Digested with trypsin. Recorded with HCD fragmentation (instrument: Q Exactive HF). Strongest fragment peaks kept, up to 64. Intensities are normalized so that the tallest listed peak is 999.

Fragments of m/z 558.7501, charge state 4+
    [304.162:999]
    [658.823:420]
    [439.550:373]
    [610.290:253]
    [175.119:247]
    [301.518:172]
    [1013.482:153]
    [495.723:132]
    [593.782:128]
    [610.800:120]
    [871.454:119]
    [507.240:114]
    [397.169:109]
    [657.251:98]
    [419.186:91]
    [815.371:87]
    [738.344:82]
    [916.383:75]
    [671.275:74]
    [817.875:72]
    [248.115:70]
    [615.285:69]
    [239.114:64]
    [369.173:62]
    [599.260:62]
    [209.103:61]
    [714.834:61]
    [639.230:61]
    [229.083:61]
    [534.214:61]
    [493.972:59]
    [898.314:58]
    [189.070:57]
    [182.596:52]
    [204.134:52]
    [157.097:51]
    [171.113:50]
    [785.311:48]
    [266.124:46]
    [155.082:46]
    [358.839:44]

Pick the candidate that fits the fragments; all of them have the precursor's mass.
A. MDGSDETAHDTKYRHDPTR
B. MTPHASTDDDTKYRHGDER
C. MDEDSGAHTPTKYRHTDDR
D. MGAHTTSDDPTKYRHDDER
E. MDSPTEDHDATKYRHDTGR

Pick D, MGAHTTSDDPTKYRHDDER. Ion matches (b and y): 2 for A, 3 for B, 1 for C, 12 for D and 1 for E.

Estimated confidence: secure, 99%
Matched peaks: y1 +R 175.119; y2 +E 304.162; y3 +D 419.186; y4 +D 534.214; y5 +H 671.275; y7^2 +YR 495.723; y9^2 +TK 610.290; y10^2 +P 658.823; y10^3 439.550; y16^4 493.972; b2 +MG 189.070; b4 +AH 397.169; b6 +TT 599.260; a4 369.173; internal-AH 209.103; internal-HT 239.114; internal-GAH 266.124